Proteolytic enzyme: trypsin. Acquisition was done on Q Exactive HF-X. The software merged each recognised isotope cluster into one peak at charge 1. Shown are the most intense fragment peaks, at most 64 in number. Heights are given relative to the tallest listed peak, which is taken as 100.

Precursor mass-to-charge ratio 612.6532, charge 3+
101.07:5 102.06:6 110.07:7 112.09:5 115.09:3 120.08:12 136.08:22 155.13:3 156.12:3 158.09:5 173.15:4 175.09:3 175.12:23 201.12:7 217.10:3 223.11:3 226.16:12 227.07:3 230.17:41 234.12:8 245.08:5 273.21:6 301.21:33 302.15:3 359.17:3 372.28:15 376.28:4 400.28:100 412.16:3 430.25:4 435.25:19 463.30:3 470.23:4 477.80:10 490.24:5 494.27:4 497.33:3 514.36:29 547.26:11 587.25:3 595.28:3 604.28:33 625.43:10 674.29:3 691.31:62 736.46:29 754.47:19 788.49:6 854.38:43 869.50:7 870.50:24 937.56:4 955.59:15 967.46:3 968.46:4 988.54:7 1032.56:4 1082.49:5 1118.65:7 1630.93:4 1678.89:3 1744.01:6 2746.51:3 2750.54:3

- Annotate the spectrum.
  175.12 is y1; 490.24 is y6; 547.26 is y7; 604.28 is y8; 691.31 is y9; 854.38 is y10; 967.46 is y11; 1082.49 is y12; 625.43 is b4; 754.47 is b5; 869.50 is b6; 435.25 is b6++; 158.09 is y1-NH3; 302.15 is y3-NH3; 359.17 is y4-NH3; 587.25 is y8-NH3; 674.29 is y9-NH3; 736.46 is b5-H2O; 227.07 is ED-H2O internal; 245.08 is ED internal; 102.06 is imm. E; 112.09 is imm. R-NH3; 136.08 is imm. Y; 230.17 is whole tag

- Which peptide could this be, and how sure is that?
    AVPK[+229.1629]EDIYSGGGGGGSR: confident, 99%